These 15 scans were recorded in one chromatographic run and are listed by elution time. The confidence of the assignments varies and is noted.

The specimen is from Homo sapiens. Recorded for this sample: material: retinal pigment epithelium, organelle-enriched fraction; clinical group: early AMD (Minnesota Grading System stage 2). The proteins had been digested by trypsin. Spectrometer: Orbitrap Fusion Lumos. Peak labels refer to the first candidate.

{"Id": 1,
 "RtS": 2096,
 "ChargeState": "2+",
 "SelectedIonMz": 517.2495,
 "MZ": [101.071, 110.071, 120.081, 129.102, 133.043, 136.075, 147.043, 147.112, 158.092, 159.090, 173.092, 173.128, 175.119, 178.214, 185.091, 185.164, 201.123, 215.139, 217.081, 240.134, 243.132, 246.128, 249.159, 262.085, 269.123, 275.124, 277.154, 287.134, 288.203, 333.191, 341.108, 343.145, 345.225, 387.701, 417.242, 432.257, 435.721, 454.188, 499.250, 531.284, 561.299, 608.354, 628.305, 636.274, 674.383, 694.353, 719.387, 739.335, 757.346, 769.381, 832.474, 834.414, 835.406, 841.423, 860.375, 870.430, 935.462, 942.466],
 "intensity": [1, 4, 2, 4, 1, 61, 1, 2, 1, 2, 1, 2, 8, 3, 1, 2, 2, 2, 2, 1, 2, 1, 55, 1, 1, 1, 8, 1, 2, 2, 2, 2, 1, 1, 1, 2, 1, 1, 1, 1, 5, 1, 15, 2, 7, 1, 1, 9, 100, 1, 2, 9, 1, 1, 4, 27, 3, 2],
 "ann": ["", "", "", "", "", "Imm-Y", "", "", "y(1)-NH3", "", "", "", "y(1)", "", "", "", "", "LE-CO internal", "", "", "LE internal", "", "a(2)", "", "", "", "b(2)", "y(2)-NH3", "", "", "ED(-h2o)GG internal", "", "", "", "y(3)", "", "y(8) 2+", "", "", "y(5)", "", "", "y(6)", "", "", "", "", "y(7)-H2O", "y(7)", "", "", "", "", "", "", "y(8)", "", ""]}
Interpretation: YLED(-h2o)GGLER, 90%
Modifications: dehydration on D4 | Error: -3.1 ppm | Bonds covered: 6 of 8 | Protein match: Epoxide hydrolase 1 (EPHX1, P07099)

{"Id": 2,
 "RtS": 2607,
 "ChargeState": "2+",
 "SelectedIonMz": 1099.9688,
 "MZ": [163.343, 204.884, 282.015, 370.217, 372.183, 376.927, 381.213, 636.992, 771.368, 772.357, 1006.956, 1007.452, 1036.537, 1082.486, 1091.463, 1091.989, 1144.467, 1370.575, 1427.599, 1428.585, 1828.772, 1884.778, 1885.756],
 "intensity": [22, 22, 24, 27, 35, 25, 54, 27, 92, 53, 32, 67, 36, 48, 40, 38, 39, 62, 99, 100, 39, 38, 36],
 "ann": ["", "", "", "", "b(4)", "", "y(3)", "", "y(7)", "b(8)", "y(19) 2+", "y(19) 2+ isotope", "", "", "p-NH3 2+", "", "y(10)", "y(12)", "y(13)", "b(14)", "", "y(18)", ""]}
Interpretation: GEKGPSSEGPEEEDGEGFSFK, 90%
Modifications: none | Error: -2.6 ppm | Bonds covered: 8 of 20 | Protein match: Matrix-remodeling-associated protein 7 (MXRA7, P84157)

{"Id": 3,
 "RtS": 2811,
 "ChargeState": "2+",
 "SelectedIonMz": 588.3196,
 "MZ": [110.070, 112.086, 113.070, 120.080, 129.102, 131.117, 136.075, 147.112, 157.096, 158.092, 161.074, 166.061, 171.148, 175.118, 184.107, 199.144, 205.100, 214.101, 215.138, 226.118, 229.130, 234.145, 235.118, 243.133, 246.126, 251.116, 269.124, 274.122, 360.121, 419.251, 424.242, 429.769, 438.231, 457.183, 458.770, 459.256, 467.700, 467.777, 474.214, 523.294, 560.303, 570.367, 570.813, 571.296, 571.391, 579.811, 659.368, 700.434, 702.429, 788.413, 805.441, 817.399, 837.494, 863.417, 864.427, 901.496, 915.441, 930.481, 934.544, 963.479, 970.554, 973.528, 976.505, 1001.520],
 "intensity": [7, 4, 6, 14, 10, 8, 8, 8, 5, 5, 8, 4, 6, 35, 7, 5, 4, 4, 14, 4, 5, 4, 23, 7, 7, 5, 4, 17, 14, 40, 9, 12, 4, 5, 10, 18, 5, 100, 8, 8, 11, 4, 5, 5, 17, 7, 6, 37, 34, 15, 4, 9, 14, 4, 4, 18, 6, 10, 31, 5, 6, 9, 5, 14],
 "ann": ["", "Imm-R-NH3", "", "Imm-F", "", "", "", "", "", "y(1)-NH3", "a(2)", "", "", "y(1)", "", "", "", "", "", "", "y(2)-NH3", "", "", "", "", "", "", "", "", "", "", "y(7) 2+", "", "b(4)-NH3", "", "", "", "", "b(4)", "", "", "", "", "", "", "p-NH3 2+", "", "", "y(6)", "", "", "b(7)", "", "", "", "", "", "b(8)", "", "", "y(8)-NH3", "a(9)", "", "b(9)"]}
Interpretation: GMERPFVLAR, 99%
Modifications: none | Error: -2.9 ppm | Bonds covered: 5 of 9 | Protein match: Neutral alpha-glucosidase AB (GANAB, Q14697)

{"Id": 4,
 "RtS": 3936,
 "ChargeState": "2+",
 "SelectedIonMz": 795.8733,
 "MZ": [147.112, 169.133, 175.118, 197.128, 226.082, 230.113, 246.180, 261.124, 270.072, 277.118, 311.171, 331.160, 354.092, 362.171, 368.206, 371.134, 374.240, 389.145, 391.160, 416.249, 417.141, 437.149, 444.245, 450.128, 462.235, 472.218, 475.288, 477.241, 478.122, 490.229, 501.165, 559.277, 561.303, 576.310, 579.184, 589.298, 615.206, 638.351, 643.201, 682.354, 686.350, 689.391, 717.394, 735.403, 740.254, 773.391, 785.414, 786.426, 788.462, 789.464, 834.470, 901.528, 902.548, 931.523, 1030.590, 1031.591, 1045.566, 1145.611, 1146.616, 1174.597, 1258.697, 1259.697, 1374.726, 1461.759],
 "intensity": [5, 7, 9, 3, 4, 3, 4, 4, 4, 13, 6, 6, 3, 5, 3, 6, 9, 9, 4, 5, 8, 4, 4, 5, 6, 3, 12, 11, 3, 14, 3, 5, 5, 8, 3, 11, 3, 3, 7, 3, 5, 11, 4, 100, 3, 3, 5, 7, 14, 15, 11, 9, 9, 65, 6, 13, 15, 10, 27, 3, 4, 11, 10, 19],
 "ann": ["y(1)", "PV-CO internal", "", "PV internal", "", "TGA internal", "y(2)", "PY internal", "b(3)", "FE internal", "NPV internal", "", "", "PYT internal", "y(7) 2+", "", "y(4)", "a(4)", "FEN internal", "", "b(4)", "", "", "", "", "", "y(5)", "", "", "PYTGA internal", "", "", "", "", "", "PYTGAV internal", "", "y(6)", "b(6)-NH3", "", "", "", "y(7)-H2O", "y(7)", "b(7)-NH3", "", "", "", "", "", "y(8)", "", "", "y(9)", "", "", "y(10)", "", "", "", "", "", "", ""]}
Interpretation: D(-h2o)GDFENPVPYTGAVK, 45%; or DGD(-h2o)FENPVPYTGAVK, 45%
Protein match: Endoplasmic reticulum resident protein 29 (ERP29, P30040)

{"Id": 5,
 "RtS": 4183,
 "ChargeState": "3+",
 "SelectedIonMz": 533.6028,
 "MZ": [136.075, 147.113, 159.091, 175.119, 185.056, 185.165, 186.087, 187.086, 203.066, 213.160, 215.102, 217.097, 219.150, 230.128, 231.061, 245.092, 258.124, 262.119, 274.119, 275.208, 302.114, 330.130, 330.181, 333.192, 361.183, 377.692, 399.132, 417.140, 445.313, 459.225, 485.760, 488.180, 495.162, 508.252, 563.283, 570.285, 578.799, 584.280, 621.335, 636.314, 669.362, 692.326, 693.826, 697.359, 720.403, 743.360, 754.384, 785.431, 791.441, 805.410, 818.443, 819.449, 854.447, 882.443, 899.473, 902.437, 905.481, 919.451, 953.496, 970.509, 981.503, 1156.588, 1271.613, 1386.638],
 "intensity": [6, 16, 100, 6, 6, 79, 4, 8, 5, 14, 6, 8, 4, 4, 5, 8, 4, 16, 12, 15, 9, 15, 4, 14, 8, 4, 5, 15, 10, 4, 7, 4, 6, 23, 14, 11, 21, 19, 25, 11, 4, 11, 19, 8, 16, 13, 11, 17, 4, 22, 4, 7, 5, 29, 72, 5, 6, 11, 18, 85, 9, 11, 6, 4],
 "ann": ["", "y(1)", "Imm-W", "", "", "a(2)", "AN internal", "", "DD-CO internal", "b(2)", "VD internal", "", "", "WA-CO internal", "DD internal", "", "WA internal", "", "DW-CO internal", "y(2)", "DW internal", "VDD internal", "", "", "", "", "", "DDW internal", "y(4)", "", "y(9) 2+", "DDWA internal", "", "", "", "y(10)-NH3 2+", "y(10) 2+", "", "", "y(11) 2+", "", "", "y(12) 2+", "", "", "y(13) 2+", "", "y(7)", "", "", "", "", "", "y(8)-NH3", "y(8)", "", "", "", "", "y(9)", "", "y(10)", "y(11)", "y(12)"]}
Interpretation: IVDDWAND(-h2o)GWGLKK, 85%
Modifications: dehydration on D8 | Error: -1.4 ppm | Bonds covered: 10 of 13 | Protein match: Calnexin (CANX, P27824)

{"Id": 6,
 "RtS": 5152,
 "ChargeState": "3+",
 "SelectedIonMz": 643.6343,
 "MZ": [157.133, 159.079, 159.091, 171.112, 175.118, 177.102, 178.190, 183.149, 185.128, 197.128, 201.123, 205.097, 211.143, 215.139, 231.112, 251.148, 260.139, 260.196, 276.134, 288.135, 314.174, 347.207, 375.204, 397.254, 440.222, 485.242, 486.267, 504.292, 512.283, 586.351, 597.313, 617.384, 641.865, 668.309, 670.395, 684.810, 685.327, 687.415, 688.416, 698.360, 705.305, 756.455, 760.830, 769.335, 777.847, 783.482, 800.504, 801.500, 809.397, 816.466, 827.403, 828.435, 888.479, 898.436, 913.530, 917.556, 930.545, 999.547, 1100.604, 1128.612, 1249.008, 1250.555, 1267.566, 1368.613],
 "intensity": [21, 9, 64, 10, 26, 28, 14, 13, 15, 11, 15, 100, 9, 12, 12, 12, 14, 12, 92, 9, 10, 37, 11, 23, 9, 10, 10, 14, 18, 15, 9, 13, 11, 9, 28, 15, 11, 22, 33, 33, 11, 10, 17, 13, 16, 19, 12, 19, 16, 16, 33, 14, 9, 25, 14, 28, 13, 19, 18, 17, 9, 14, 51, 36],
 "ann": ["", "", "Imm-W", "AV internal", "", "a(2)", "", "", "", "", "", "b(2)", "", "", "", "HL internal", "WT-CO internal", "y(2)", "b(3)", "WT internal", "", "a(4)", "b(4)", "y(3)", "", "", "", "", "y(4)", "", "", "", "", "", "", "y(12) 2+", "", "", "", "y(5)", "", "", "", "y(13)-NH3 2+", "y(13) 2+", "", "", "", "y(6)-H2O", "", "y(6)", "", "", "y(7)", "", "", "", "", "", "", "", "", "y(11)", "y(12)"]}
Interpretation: FGAVWTGD(-h2o)NTAEWDHLK, 60%; or FGAVWTGDNT(-h2o)AEWDHLK, 25%
Protein match: Neutral alpha-glucosidase AB (GANAB, Q14697)

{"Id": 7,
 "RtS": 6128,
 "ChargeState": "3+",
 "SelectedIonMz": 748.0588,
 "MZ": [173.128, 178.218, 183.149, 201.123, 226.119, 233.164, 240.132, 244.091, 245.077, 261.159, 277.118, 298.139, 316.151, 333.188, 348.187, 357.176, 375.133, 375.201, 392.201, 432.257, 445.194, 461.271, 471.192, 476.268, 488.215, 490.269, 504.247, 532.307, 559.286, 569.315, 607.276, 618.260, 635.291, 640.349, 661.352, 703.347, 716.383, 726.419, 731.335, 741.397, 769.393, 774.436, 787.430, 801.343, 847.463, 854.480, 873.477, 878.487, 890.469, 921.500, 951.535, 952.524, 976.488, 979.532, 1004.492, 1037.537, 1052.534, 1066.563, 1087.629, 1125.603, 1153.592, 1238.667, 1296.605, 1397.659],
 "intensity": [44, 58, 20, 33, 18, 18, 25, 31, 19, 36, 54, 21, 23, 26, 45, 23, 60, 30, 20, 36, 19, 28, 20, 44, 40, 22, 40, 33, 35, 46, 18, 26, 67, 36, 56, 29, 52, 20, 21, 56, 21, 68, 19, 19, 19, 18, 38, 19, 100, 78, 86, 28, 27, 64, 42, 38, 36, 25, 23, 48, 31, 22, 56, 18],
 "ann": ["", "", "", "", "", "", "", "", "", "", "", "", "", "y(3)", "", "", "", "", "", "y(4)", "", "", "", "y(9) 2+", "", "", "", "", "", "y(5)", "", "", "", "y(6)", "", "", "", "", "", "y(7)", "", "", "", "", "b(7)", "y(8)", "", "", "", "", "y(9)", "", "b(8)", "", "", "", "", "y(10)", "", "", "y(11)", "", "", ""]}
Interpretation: KLFETVEELSS(fo)PLTAHVTGR, 30%

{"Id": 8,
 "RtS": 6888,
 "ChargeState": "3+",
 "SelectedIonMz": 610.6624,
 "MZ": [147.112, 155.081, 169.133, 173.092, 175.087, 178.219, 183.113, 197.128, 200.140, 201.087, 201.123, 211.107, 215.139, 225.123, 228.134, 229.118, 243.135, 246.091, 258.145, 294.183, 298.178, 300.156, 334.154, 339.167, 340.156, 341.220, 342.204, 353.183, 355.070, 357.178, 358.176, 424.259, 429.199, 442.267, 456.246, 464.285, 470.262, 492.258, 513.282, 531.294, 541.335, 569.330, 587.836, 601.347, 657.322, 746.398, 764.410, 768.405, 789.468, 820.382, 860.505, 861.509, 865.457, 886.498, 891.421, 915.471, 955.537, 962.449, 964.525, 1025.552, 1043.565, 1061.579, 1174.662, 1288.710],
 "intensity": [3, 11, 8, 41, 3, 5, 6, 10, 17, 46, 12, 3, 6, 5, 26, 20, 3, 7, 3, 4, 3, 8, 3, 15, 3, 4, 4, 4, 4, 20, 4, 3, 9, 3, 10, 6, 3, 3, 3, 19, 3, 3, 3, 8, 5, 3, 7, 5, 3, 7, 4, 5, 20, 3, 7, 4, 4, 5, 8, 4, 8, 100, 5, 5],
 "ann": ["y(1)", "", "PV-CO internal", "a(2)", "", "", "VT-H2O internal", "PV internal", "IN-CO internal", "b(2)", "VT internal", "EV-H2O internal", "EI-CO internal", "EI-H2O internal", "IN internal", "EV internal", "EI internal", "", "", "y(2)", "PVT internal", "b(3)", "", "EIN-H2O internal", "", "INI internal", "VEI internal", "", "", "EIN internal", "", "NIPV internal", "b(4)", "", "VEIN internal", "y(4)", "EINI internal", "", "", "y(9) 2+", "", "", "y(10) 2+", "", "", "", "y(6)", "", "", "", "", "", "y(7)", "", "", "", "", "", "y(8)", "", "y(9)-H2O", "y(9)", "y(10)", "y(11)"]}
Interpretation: AEVEINIPVTFH(ox)GLFK, 35%

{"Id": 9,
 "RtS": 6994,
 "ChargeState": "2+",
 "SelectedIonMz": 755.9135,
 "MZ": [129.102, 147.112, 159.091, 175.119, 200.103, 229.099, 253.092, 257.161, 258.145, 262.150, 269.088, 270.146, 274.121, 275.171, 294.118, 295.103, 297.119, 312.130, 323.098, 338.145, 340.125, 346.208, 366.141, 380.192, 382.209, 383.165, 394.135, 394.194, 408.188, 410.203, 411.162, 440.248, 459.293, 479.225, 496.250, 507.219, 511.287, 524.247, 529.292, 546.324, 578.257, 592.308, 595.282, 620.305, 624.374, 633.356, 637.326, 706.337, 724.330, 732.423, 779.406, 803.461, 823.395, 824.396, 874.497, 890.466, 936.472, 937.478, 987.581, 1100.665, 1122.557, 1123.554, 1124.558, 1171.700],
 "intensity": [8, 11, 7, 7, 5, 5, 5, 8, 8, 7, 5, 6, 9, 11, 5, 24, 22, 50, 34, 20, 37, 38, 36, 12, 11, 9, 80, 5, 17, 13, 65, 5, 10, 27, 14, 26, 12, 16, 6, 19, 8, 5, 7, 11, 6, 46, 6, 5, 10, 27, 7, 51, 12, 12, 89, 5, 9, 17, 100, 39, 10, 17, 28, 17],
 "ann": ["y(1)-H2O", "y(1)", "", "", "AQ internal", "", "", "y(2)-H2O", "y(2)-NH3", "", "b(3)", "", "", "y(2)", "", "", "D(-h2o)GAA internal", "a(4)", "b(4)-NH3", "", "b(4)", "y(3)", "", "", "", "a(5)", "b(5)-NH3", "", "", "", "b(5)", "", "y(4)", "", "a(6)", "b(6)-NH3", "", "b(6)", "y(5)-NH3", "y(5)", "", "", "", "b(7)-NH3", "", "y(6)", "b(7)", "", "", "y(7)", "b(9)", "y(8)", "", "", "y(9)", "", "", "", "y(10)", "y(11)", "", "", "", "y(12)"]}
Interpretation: ND(-h2o)GAAILAAVSSIAQK, 85%
Modifications: dehydration on D2 | Error: -1.8 ppm | Bonds covered: 13 of 15 | Protein match: NADH-ubiquinone oxidoreductase 75 kDa subunit, mitochondrial (NDUFS1, P28331)

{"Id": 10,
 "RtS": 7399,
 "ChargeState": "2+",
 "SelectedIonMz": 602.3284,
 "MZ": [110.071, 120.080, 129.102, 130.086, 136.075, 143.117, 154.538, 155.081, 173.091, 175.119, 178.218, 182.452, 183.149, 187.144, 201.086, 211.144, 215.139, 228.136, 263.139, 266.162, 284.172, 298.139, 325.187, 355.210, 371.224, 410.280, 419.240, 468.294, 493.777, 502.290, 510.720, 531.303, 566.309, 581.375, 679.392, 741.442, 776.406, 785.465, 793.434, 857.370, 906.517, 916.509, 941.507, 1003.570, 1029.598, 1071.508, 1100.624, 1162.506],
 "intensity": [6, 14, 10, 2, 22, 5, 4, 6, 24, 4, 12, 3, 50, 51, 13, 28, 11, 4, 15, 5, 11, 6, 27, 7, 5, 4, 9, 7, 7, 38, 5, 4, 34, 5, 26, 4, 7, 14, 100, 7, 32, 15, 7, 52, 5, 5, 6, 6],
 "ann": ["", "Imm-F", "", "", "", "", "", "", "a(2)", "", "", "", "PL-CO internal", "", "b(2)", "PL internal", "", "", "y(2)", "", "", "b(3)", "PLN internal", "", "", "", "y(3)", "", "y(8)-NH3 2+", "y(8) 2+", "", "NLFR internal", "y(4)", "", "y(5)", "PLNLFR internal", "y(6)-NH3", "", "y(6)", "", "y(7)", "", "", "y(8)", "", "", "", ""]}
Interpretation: AEPLNLFRPF, 99%
Modifications: none | Error: -2.1 ppm | Bonds covered: 7 of 9 | Protein match: Inositol 1,4,5-trisphosphate receptor-interacting protein (ITPRIP, Q8IWB1)

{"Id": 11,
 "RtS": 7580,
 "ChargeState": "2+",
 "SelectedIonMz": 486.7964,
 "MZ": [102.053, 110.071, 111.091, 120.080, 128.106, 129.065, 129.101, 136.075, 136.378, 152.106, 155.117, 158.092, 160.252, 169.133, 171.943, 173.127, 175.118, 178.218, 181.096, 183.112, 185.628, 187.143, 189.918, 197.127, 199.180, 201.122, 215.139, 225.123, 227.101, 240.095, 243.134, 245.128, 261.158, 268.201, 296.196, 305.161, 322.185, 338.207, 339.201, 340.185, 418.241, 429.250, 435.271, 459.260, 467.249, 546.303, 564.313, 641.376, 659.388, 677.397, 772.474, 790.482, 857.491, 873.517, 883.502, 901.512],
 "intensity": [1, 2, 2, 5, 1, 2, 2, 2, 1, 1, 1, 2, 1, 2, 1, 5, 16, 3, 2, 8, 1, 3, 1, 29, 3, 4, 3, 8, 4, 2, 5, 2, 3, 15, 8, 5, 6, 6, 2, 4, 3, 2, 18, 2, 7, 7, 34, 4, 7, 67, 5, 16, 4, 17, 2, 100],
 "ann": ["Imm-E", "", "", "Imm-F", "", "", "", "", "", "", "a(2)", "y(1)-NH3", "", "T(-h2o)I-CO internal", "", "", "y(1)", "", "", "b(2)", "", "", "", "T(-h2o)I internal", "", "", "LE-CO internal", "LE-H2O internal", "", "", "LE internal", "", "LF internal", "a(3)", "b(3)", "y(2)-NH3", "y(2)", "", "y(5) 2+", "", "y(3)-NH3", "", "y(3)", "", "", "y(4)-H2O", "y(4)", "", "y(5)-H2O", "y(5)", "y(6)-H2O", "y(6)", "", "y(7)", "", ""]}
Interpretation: VT(-h2o)ILELFR, 90%
Modifications: dehydration on T2 | Error: -2.2 ppm | Bonds covered: 7 of 7 | Protein match: Solute carrier family 2, facilitated glucose transporter member 1 (SLC2A1, P11166)

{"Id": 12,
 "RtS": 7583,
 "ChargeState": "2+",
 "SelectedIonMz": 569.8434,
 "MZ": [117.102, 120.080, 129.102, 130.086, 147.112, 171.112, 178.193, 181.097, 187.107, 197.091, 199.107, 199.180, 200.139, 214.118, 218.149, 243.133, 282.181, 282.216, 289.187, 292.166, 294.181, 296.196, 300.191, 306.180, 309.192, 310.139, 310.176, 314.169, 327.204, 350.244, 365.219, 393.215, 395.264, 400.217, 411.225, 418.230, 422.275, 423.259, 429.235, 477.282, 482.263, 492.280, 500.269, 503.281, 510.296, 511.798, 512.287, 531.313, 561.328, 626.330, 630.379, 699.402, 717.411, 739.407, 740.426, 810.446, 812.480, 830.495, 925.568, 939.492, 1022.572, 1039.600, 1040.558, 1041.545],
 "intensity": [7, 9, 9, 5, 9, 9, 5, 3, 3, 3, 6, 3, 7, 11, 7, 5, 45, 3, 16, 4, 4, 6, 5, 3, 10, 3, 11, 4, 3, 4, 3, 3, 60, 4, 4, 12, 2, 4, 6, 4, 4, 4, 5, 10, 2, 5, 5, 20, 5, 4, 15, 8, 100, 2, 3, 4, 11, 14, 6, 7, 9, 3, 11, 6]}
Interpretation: no peptide assigned

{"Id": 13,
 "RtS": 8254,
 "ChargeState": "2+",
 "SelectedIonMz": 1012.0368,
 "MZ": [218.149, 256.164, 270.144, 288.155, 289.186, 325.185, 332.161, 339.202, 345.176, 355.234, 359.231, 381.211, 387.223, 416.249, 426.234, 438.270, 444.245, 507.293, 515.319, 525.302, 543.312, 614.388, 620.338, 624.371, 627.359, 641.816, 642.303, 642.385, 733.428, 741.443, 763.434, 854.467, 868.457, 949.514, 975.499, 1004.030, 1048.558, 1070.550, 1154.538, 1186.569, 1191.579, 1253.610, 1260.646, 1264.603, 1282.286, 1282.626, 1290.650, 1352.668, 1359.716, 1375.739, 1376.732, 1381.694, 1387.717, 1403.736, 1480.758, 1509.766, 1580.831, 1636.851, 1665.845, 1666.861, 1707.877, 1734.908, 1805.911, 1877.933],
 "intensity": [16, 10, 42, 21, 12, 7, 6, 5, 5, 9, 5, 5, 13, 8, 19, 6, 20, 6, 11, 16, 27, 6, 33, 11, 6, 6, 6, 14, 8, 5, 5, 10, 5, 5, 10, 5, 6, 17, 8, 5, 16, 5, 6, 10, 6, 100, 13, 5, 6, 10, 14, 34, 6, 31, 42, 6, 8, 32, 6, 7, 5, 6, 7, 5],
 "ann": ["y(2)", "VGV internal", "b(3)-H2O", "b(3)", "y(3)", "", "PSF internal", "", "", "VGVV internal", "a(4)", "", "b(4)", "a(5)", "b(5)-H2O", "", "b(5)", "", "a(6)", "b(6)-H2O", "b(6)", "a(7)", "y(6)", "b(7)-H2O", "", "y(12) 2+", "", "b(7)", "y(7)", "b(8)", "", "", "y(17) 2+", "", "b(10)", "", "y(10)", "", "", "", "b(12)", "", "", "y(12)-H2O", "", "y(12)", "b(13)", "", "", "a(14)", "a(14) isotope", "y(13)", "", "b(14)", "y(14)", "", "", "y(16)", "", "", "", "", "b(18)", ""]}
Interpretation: SSLVGVVVPDTDVLPSFAAK + a sodium ion in place of a proton (+21.982 Da) (site open), 90%
Protein match: Long-chain-fatty-acid--CoA ligase 5 (ACSL5, Q9ULC5)

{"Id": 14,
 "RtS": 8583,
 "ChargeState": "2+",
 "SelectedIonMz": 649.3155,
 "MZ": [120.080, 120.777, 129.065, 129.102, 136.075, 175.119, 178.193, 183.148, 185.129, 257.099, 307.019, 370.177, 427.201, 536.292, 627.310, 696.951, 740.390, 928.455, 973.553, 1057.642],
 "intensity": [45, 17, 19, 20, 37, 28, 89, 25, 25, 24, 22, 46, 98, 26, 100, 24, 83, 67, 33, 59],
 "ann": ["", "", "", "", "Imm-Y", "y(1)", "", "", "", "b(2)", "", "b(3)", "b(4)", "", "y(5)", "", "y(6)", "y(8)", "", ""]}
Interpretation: C(pyrocam)ILGMLSYTTR, 75%

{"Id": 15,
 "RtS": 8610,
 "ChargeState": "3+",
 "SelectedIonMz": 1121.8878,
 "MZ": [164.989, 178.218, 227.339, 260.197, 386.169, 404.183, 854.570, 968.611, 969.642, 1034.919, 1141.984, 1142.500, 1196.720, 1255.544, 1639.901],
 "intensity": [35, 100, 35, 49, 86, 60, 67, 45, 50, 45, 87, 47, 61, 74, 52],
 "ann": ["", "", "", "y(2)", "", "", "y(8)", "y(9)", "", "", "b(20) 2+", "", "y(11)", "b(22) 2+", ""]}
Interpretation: FVSAIEGM(ox)HPN(-nh3)QEDHETFVDINPLTGIILK, 20%; or FVSAIEGM(ox)HPNQ(-nh3)EDHETFVDINPLTGIILK, 10%